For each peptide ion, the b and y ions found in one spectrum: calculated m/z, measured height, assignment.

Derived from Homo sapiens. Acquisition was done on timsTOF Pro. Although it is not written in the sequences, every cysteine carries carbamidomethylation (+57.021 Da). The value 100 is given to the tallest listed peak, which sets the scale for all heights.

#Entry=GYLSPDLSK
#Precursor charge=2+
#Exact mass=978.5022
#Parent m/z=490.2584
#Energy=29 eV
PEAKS
- 759.425/100 y7
- 646.341/77 y6
- 559.309/7 y5
- 462.256/48 y4
- 347.229/94 y3
- 334.176/59 b3
- 221.092/73 b2

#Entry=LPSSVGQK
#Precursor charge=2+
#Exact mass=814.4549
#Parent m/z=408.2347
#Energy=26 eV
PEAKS
- 702.378/60 y7
- 605.325/48 y6
- 518.293/83 y5
- 431.261/64 y4
- 332.193/100 y3

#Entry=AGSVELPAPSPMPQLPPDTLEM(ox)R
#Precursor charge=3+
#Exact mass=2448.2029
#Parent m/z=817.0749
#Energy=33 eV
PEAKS
- 1234.614/32 b13
- 1215.604/49 y10
- 1087.545/86 y9
- 974.461/61 y8
- 946.966/82 y17^2+
- 780.356/100 y6
- 665.329/84 y5
- 487.734/100 y8^2+
- 439.208/27 y7^2+

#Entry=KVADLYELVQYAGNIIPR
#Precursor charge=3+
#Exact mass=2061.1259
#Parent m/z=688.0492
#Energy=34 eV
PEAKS
- 1159.636/56 b10
- 1130.632/22 y10
- 1031.577/29 b9
- 1031.563/100 y9
- 944.514/24 b17^2+
- 932.509/53 b8
- 903.505/53 y8
- 819.425/31 b7
- 740.441/68 y7
- 690.382/27 b6
- 669.404/15 y6
- 612.383/52 y5
- 580.322/42 b10^2+
- 527.319/22 b5
- 516.292/40 b9^2+
- 498.340/12 y4
- 385.256/24 y3
- 370.724/32 y7^2+

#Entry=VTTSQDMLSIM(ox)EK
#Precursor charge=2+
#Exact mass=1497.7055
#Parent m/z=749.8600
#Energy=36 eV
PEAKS
- 1298.597/72 y11
- 1197.549/50 y10
- 982.458/64 y8
- 876.413/96 b8
- 867.431/54 y7
- 736.391/80 y6
- 623.307/63 y5
- 536.275/78 y4
- 423.191/63 y3
- 276.155/76 y2
- 201.123/100 b2

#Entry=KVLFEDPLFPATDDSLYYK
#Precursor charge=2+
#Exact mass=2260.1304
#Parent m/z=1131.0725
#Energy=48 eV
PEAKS
- 1529.752/29 y13
- 1172.547/61 y10
- 1089.598/28 b9
- 942.529/27 b8
- 903.409/47 y7
- 732.393/100 b6
- 617.366/57 b5
- 473.239/66 y3
- 310.176/84 y2

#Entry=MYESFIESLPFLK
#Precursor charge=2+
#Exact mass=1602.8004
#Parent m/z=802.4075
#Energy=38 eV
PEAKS
- 1309.704/44 y11
- 1180.661/35 y10
- 1093.629/100 y9
- 987.413/62 b8
- 946.561/23 y8
- 833.477/71 y7
- 704.434/42 y6
- 617.402/82 y5
- 511.186/68 b4
- 504.318/50 y4
- 424.154/55 b3
- 295.111/78 b2

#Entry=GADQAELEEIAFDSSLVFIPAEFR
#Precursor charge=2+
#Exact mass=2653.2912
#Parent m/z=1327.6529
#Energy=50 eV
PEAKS
- 1598.821/22 y14
- 1389.617/23 b13
- 1380.716/12 y12
- 1274.590/2 b12
- 1127.521/31 b11
- 1056.484/30 b10
- 978.541/18 y8
- 943.400/36 b9
- 879.472/33 y7
- 814.358/14 b8
- 732.404/20 y6
- 685.315/16 b7
- 619.320/100 y5
- 572.231/13 b6
- 522.267/19 y4
- 451.230/29 y3

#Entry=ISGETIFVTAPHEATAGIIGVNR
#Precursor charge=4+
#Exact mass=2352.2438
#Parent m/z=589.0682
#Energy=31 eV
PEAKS
- 1048.560/16 y20^2+
- 971.563/52 y10
- 933.515/67 y18^2+
- 900.526/71 y9
- 847.456/13 b8
- 803.439/62 y16^2+
- 799.478/48 y8
- 753.905/49 y15^2+
- 748.388/31 b7
- 728.441/33 y7
- 703.381/31 y14^2+
- 671.420/44 y6
- 667.862/100 y13^2+
- 619.336/53 y12^2+
- 601.319/12 b6
- 558.336/84 y5
- 488.235/22 b5
- 445.252/50 y4

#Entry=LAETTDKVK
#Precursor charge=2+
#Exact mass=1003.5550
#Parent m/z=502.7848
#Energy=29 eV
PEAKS
- 891.478/100 y8
- 820.441/91 y7
- 691.398/50 y6
- 590.351/41 y5
- 489.303/39 y4
- 415.219/65 b4
- 374.276/37 y3
- 314.171/38 b3